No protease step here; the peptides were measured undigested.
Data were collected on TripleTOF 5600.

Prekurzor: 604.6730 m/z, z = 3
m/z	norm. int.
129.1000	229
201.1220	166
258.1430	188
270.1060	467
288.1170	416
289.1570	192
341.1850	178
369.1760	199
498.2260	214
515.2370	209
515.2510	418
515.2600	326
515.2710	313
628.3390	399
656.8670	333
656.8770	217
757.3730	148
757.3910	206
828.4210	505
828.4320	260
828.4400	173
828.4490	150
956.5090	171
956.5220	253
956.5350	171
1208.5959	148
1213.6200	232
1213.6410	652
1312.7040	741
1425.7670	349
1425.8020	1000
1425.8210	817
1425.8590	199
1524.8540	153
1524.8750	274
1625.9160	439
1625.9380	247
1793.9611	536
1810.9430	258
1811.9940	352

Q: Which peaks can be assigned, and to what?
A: y3 +GRG 289.16; y5 +PE 515.26; y6 +L 628.34; y8 +AE 828.42; y9 +K 956.52; y12 +GTV 1213.64; y13 +V 1312.70; y13++ 656.87; y14 +I 1425.80; y15 +V 1524.88; y16 +T 1625.92; b3 +ADT 288.12; b8 757.39; y5-NH3 498.23; b3-H2O 270.11; b4-H2O 369.18; parent 1811.99; internal TV 201.12; internal VGT 258.14

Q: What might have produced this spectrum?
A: ADTVIVGTVKAELPEGRG
How sure: almost certain, 99%

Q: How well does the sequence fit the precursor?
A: Since the calculated m/z is 604.6669, the error works out to +10.1 ppm.

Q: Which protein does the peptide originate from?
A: Tumor necrosis factor receptor superfamily member 8 (TNFRSF8, P28908), residues 522 to 539.

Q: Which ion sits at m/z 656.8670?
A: m/z 656.8670: y13++, the last 13 residues (VGTVKAELPEGRG), charge 2+.

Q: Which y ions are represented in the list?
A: y3, y5, y6, y8, y9, y12, y13, y14, y15 and y16.